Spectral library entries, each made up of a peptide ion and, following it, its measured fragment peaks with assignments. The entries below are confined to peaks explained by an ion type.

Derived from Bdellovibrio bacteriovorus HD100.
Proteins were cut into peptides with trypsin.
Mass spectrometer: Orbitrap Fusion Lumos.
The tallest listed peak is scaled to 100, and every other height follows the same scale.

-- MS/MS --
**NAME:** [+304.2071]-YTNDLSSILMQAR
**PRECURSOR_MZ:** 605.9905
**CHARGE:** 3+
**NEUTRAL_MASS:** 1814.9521
mz | intensity | ion
----- | ----- | -----
798.39 | 100.0 | b_4
618.34 | 61.2 | y_5
905.48 | 44.3 | y_8
505.25 | 39.5 | y_4
468.28 | 38.5 | b_1
818.45 | 27.2 | y_7
569.32 | 16.8 | b_2
683.37 | 16.7 | b_3
731.42 | 12.8 | y_6
1067.53 | 12.4 | b_7-H2O
374.21 | 10.6 | y_3
175.12 | 9.5 | y_1
305.21 | 7.7 | tag ion
173.13 | 7.3 | internal LS-CO
201.12 | 7.2 | internal LS
440.28 | 7.2 | a_1
911.48 | 6.8 | b_5
331.12 | 5.9 | internal TND
246.16 | 5.4 | y_2
551.31 | 5.3 | b_2-H2O
260.11 | 4.9 | internal MQ
488.23 | 4.0 | y_4-NH3
Reliability: firm